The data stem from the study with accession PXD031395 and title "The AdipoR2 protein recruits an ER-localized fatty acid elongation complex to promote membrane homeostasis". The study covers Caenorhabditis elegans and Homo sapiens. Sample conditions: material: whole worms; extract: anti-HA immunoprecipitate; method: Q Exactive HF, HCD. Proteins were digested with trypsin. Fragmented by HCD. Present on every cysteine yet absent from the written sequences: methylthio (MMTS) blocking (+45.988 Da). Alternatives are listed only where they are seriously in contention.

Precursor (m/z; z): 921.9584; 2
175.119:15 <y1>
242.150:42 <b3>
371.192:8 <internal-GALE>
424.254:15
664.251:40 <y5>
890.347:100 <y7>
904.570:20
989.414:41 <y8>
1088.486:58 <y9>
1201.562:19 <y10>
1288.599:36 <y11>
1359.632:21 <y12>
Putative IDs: {"LGALEASIVVPEPECNR": 0.99}
Calculated mass: 1841.9016 Da
Mass error: +0.4 ppm
Bonds covered: 9 of 16
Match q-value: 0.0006
Protein match: Protein F37C4.5 (F37C4.5, O44400)
Residues: 279-295
Measured neutral mass: 1841.902 Da